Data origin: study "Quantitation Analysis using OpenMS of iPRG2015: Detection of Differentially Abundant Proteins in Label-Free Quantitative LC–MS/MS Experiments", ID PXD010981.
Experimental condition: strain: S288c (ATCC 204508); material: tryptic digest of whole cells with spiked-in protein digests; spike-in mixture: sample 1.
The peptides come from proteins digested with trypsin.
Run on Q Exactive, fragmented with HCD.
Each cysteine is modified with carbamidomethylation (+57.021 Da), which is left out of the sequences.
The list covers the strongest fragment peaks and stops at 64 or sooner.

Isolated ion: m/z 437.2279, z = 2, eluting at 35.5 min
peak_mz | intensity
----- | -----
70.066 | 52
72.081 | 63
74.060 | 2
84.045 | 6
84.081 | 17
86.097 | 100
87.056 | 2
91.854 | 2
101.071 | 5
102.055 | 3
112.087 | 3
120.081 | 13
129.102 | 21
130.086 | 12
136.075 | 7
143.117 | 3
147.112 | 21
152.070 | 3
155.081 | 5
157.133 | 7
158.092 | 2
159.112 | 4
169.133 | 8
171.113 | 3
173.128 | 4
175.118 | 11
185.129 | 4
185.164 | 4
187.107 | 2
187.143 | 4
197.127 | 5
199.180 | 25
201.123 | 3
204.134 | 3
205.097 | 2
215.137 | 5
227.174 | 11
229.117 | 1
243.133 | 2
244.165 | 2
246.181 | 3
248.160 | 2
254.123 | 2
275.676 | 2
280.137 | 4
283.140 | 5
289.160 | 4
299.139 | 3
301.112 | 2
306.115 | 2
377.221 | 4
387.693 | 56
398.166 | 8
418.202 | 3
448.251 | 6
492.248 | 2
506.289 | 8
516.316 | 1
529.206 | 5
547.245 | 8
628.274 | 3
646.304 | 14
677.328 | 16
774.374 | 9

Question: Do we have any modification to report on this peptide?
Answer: Modifications to report: none.

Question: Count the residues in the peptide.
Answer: 8 amino acid residues.

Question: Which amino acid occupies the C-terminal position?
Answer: Lysine (K)

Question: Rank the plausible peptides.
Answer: {"VPGQDMVK": 0.99}

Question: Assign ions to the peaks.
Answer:
ion	m/z
y1	147.112
y2	246.181
y3	377.221
y4	492.248
y6	677.328
y7	774.374
y7^2+	387.693
b2	197.127
b6	628.274
y1-H2O	129.102
y1-NH3	130.086
a2	169.133
internal PG	155.081
internal PGQ	283.140
internal GQD	301.112
internal PGQD	398.166
internal PGQDM	529.206
Imm-P	70.066
Imm-V	72.081
Imm-Q-NH3	84.045
Imm-K-NH3	84.081
Imm-Q	101.071

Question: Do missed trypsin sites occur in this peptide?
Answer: Missed sites: 0.

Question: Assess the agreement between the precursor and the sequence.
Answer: The computed m/z is 437.2286; the error is therefore -1.5 ppm.